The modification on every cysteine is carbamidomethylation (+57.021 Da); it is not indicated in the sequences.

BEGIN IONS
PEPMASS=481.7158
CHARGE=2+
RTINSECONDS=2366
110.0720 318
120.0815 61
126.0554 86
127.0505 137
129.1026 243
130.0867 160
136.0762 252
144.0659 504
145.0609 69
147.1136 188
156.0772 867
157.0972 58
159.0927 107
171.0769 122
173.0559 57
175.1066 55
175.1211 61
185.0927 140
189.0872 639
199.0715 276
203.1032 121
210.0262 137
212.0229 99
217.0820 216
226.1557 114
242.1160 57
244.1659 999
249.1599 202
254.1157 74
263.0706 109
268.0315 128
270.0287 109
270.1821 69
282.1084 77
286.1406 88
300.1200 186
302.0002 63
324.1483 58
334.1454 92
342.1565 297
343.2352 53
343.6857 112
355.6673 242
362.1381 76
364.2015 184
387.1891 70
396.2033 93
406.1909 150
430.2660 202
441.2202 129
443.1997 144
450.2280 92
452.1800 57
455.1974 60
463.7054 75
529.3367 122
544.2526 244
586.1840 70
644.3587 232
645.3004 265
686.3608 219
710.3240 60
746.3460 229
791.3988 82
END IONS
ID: DTTTTTWH (99%)
Mods: none
Formula: C41H59N11O16
Monoisotopic mass: 961.4141 Da
Precursor error: +3.0 ppm
Intensity explained: 35%
Cleavages seen: 6 of 7
Protein: Titin (TTN, Q8WZ42)
Residues: 25373-25380
Taxon: Homo sapiens
Peptide ends: one end was not made by the enzyme
Residues the ladder does not order: D1-T2
Annotation: 156.0772 [y1]; 189.0872 [a2]; 110.0720 [imm H]; 342.1565 [y2]; 199.0715 [b2-H2O]; 645.3004 [y5]; 544.2526 [y4]; 746.3460 [y6]; 217.0820 [b2]; 300.1200 [b3-H2O]; 443.1997 [y3]; 159.0927 [imm W]; 324.1483 [y2-H2O]

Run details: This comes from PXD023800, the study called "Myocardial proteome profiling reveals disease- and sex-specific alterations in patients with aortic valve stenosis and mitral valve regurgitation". The sample material stems from Homo sapiens. Left ventricular myocardial biopsies from patients with aortic valve stenosis, mitral valve regurgitation and healthy donor hearts were profiled by label-free proteomics to find disease- and sex-specific protein changes. Individual samples were measured on an Orbitrap Fusion, and a pooled reference peptide mix from all groups was measured on a Q Exactive HF-X. Recorded for this sample: run type: pooled QC; method: Q Exactive HF-X, label-free data-dependent acquisition, unfractionated. Protein cleavage by trypsin. The spectra were recorded with HCD fragmentation.